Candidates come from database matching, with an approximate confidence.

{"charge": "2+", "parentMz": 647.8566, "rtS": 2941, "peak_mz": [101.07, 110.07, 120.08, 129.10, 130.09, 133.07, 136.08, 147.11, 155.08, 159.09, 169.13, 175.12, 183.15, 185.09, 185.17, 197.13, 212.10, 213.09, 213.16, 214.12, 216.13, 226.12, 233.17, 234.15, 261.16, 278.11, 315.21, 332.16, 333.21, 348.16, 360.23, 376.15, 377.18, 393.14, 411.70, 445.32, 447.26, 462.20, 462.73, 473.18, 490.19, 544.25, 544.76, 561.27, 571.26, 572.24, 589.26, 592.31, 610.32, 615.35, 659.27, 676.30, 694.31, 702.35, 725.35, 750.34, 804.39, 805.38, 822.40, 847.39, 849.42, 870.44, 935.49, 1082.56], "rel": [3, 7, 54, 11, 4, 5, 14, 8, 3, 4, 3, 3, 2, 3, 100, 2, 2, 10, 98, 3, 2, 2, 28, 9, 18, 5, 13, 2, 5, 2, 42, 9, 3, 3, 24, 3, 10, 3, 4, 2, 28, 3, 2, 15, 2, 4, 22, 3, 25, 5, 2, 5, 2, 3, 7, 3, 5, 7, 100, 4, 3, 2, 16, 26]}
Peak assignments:
- y7, 822.40
- a2, 185.17
- b2, 213.16
- imm(F), 120.08
- b3, 360.23
- internal PDYN, 490.19
- internal IF-CO, 233.17
- y9, 1082.56
- y5, 610.32
- y7++, 411.70
- internal PDYNV, 589.26
- internal IF, 261.16
- y8, 935.49
- imm(Y), 136.08
- y3-H2O, 315.21
- y1-H2O, 129.10
- internal PD, 213.09
- y4, 447.26
- internal PDY, 376.15
- y2, 234.15
- y1, 147.11
- y6, 725.35
- y7-NH3, 805.38
- y7-H2O, 804.39
- internal YN, 278.11
- internal PDYNVS, 676.30
- y3, 333.21
- y1-NH3, 130.09
- y5-H2O, 592.31
- internal YNV, 377.18
- internal DYN, 393.14
- internal PD-CO, 185.09
- internal NV, 214.12
- y2-H2O, 216.13
Hits:
* VIFLPDYNVSK (confidence 99%)
Modifications: none
Molecular formula: C62H95N13O17
Monoisotopic mass: 1293.6969 Da
Mass error: +1.4 ppm
Intensity explained: 87%
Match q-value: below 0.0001
Order taken from the database: V1-I2

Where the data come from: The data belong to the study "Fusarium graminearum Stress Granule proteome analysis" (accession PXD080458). Organism(s): Fusarium graminearum. Sample details: extract: stress granule-enriched fraction. Digested with trypsin. Measurements were performed with Q Exactive as the instrument.